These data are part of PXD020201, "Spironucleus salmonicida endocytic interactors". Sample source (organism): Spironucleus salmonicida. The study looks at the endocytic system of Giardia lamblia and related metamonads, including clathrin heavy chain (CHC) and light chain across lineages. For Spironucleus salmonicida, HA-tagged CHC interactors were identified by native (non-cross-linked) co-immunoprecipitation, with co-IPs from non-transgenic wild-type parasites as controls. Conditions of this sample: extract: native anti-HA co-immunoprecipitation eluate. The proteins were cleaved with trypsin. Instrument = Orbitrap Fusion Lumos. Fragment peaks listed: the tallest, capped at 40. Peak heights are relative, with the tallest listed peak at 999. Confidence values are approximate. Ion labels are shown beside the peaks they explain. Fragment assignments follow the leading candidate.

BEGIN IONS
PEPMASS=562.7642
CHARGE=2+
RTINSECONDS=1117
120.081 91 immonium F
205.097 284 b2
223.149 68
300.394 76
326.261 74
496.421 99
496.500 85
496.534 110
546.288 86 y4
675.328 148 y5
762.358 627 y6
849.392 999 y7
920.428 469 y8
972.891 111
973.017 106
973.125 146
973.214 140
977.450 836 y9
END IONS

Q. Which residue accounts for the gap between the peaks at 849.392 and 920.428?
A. It works out to 71.036, which fits alanine (A) (residue mass 71.037).

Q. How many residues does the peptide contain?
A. 10 amino acid residues.

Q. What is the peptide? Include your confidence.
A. FGASSEIEER
Conf.: firm, 99%